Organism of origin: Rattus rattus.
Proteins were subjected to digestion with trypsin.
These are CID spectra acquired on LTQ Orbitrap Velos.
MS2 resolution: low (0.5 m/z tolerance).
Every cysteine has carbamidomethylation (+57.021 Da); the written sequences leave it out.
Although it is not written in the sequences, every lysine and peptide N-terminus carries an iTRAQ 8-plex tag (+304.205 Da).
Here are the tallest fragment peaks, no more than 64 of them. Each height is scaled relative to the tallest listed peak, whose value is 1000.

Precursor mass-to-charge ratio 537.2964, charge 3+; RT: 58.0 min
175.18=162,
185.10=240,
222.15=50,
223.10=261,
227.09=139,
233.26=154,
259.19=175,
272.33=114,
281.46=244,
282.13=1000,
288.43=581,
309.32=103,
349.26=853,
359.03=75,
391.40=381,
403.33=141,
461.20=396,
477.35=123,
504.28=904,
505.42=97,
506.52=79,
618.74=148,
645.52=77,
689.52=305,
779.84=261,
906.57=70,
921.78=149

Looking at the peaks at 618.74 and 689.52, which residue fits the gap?
The peaks are 70.78 apart, matching alanine (A) with residue mass 71.04.

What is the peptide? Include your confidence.
ISLAEM(ox)LEDLR - confident, 99%

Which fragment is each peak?
y1 at 175.18, y2 at 288.43, y3 at 403.33, y7^2 at 461.20, a2 at 477.35, b3 at 618.74, y5 at 645.52, b4 at 689.52, y7 at 921.78

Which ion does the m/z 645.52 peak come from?
m/z 645.52 represents y5, namely the last 5 residues (LEDLR), charge 1+.

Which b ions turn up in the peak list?
b3 and b4.